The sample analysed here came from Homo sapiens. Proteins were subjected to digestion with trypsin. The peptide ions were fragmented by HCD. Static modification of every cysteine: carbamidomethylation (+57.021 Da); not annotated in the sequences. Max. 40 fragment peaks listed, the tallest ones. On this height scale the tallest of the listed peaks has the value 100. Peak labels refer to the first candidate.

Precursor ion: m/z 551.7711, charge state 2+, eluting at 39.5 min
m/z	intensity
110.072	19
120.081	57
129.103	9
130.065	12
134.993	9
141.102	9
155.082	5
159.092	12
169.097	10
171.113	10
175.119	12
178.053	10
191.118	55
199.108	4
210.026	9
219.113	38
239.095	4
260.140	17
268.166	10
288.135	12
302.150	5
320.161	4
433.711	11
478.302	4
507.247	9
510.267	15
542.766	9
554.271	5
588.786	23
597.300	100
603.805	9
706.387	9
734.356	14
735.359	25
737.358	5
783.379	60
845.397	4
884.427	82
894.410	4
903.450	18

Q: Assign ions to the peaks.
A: y1 +R at 175.119, y4 +STF at 510.267, y5 +S at 597.300, y6 +W at 783.379, y7 +T at 884.427, b2 +AF at 219.113, b3 +T at 320.161, y7-H2O^2+ at 433.711, y8-H2O^2+ at 507.247, b3-H2O at 302.150, a2 at 191.118, prec-H2O^2+ at 542.766, TW-CO internal at 260.140, TW internal at 288.135, F immonium at 120.081, W immonium at 159.092

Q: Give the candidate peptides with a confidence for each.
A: AFTWSSTFR
Certainty: very strong